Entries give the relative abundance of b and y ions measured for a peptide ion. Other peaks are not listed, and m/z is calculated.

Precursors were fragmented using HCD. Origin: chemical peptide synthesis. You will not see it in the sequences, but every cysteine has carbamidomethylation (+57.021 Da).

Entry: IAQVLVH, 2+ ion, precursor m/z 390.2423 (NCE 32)
[156.077, 100] = y1, [185.128, 17] = b2, [255.145, 51] = y2, [313.187, 7] = b3, [368.229, 26] = y3, [412.255, 21] = b4, [467.298, 18] = y4, [595.356, 8] = y5,
[666.393, 22] = y6

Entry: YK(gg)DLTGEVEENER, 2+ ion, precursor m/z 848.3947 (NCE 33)
[175.119, 14] = y1, [304.162, 3] = y2, [406.208, 14] = b2, [418.204, 14] = y3, [521.235, 22] = b3, [547.247, 18] = y4, [634.320, 6] = b4, [676.290, 21] = y5,
[735.367, 4] = b5, [766.863, 4] = y12²⁺, [775.358, 27] = y6, [792.389, 2] = b6, [904.401, 11] = y7, [921.431, 3] = b7, [961.422, 82] = y8, [1020.500, 3] = b8,
[1062.470, 80] = y9, [1175.554, 41] = y10, [1290.581, 100] = y11

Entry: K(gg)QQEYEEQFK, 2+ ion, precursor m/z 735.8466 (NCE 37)
[147.113, 53] = y1, [294.181, 100] = y2, [371.204, 36] = b2, [422.240, 40] = y3, [499.262, 25] = b3, [551.282, 56] = y4, [628.305, 15] = b4, [680.325, 43] = y5,
[791.368, 10] = b5, [843.388, 57] = y6, [920.411, 11] = b6, [972.431, 39] = y7, [1049.453, 8] = b7, [1100.490, 41] = y8, [1228.548, 15] = y9

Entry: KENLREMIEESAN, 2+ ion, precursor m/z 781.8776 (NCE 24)
[133.061, 27] = y1, [204.098, 7] = y2, [291.130, 7] = y3, [549.215, 7] = y5, [572.295, 13] = b9²⁺, [636.816, 27] = b10²⁺, [680.332, 40] = b11²⁺, [715.851, 100] = b12²⁺,
[901.456, 7] = b7, [1014.540, 13] = b8, [1143.583, 13] = b9

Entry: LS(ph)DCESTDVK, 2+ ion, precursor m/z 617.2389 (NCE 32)
[147.113, 40] = y1, [246.181, 100] = y2, [281.090, 7] = b2, [361.208, 20] = y3, [419.684, 13] = y7²⁺, [462.256, 24] = y4, [549.288, 76] = y5, [678.330, 53] = y6,
[838.361, 52] = y7, [953.388, 24] = y8, [1120.386, 10] = y9

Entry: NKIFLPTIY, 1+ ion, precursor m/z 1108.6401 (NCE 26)
[243.145, 6] = b2, [295.165, 1] = y2, [356.229, 10] = b3, [493.266, 27] = y4, [503.298, 19] = b4, [606.350, 13] = y5, [616.382, 100] = b5, [713.434, 4] = b6,
[753.418, 4] = y6, [814.482, 8] = b7, [866.502, 2] = y7, [927.566, 49] = b8, [994.597, 1] = y8

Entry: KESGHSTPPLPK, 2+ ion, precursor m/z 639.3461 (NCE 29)
[147.113, 5] = y1, [244.166, 100] = y2, [258.145, 2] = b2, [345.177, 1] = b3, [357.250, 2] = y3, [412.698, 2] = b8²⁺, [438.751, 3] = y8²⁺, [454.302, 2] = y4,
[461.225, 6] = b9²⁺, [510.777, 9] = y10²⁺, [517.767, 6] = b10²⁺, [539.257, 8] = b5, [551.355, 26] = y5, [566.293, 11] = b11²⁺, [575.299, 11] = y11²⁺, [626.289, 5] = b6,
[652.403, 4] = y6, [727.337, 19] = b7, [739.435, 9] = y7, [824.390, 1] = b8, [876.494, 3] = y8, [933.515, 3] = y9, [1020.547, 12] = y10, [1034.526, 62] = b10,
[1149.590, 8] = y11

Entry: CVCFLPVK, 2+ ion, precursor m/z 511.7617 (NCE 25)
[147.113, 13] = y1, [246.181, 3] = y2, [260.106, 35] = b2, [343.234, 44] = y3, [382.212, 5] = y6²⁺, [420.137, 12] = b3, [431.746, 2] = y7²⁺, [456.318, 10] = y4,
[567.205, 8] = b4, [603.386, 19] = y5, [680.289, 9] = b5, [763.417, 100] = y6, [777.342, 1] = b6, [862.486, 6] = y7, [876.411, 2] = b7